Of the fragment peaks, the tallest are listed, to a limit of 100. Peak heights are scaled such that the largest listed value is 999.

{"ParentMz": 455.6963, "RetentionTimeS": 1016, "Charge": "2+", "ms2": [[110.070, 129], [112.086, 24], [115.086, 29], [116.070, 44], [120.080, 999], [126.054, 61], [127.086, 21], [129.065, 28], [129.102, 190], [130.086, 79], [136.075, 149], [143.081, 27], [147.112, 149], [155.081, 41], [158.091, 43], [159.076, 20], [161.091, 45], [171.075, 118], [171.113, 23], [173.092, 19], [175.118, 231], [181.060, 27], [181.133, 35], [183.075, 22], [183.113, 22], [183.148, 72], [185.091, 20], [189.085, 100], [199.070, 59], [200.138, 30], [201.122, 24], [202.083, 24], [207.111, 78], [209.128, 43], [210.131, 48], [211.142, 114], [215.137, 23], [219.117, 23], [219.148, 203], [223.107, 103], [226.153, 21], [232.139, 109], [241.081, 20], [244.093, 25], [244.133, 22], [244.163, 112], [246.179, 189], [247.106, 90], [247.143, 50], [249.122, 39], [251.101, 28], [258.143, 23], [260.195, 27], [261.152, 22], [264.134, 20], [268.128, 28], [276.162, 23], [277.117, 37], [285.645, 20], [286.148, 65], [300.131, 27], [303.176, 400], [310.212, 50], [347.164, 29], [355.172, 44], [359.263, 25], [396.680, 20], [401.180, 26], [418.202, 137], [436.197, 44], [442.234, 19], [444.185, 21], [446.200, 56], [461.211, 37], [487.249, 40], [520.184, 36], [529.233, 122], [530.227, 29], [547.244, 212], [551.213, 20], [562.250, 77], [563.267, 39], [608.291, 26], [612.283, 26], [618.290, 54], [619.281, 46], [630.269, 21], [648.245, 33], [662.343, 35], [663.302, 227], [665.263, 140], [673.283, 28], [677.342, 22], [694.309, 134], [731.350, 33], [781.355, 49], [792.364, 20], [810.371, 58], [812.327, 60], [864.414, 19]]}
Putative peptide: ESFEDQR (prob. 0.99)
Calculated mass: 909.3828 Da
Cleavages seen: 5 of 6
Residues the ladder does not order: E1-S2
Peak labels: immonium R-17 = 112.086, immonium F = 120.080, y1-17 = 158.091, y1 = 175.118, a2 = 189.085, b2-18 = 199.070, y2-17 = 286.148, y2 = 303.176, y3-17 = 401.180, y3 = 418.202, y4-18 = 529.233, y4 = 547.244, y5 = 694.309

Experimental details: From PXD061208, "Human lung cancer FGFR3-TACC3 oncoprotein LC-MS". Sample from Homo sapiens. The sample: strain: A549; material: cell lysate immunoprecipitate; extract: anti-FLAG immunoprecipitation. Protease for the digest: trypsin. Spectra were acquired by HCD fragmentation; the instrument was Orbitrap Exploris 480.